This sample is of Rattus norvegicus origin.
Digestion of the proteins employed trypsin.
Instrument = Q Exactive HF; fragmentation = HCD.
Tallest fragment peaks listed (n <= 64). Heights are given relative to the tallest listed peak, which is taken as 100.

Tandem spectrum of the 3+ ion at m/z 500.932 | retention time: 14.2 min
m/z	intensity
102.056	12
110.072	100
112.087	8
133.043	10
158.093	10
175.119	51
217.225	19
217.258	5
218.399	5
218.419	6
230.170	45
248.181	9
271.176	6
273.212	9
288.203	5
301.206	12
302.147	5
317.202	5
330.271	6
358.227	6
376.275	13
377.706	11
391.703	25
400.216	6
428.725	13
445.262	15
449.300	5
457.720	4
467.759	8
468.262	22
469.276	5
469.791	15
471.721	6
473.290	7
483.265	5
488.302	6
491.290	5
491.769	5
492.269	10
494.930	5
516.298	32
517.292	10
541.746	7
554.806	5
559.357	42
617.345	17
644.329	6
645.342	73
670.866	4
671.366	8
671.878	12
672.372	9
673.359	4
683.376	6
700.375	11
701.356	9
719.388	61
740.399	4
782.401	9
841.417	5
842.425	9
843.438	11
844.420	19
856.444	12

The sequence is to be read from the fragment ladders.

The precursor, m/z 500.932 with charge state 3+, has neutral mass 1499.774 Da.

Stepping through the y ions from the C-terminus, beginning from water plus a proton (19.018):
y1 175.119: +156.101 = R
y2 288.203: +113.084 = L/I
y? 559.357: +271.154 = a gap of unknown composition
y? 719.388: +160.031 = C(+57.02)
y? 856.444: +137.056 = H
Last y -> MH+ (whole peptide): 644.34 = a gap of unknown composition

b ladder, starting at 1.007 for a proton, read from the N-terminus:
b1 317.202: +316.195 = S with the terminal +229.16
b2 445.262: +128.060 = Q
b3 516.298: +71.036 = A
b4 645.342: +129.044 = E
b5 782.401: +137.059 = H

What the steps support is [TMT6plex]-SQAEHC[Carbamidomethyl][271.154 Da]LR; they leave the rest open. Mass does not tell L from I, so L stands for either.

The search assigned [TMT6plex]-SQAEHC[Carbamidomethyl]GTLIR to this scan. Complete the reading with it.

271.154: GTL, 271.153 by calculation
The whole peptide comes to 1499.772 Da, against 1499.774 measured.

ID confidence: 0.99
Ion assignments: 102.056 is imm(E), 110.072 is imm(H), 112.087 is imm(R-17), 133.043 is imm(C(cam)), 158.093 is y1-17, 175.119 is y1, 230.170 is intact tag, 271.176 is y2-17, 288.203 is y2, 317.202 is b1, 391.703 is b5^2, 428.725 is y7^2, 445.262 is b2, 471.721 is b6^2, 488.302 is a3, 494.930 is prec-18^3, 516.298 is b3, 541.746 is b8-18^2, 559.357 is y5, 617.345 is a4, 645.342 is b4, 719.388 is y6, 782.401 is b5, 856.444 is y7